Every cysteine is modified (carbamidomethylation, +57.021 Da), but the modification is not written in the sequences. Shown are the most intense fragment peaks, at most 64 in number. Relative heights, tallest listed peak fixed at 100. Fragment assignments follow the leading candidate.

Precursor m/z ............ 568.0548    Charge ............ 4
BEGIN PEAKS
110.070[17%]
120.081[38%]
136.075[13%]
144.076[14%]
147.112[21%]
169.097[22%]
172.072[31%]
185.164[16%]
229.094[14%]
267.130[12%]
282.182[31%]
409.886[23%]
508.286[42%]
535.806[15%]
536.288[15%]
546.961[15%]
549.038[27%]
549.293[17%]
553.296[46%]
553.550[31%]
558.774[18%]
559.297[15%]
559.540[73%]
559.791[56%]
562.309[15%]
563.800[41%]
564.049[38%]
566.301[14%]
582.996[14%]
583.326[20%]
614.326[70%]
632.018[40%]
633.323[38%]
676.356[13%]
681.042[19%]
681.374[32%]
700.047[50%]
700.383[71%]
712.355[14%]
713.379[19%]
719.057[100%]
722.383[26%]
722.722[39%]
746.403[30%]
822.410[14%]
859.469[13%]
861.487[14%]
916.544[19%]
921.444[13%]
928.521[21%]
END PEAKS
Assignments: 147.11 is y_1 +K, 508.29 is y_9 2+, 614.33 is y_11 2+ +PD, 409.89 is y_11 3+, 583.00 is y_15 3+, 632.02 is y_16 3+ +F, 681.04 is y_17 3+ +F, 700.05 is y_18 3+ +G, 719.06 is y_19 3+ +G, 172.07 is b_2 +NG, 229.09 is b_3 +G, 144.08 is a_2, 563.80 is prec-NH3 4+, 110.07 is imm H, 120.08 is imm F, 564.05 is prec-NH3 4+ 13C, 583.33 is y_15 3+ 13C, 681.37 is y_17 3+ 13C, 700.38 is y_18 3+ 13C
Sequences that fit: {"NGGFFLRIHPDGRVDGVREK": "probable, 90%"}
Mods: none
Mass error: +1.1 ppm
Bond coverage: 8 of 19
From protein: Fibroblast growth factor 2 (FGF2, P09038)
Taxon: Homo sapiens
Neutral mass: 2268.190 Da

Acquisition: Species sampled: Homo sapiens. Cleavage enzyme: trypsin. Fragmentation: HCD.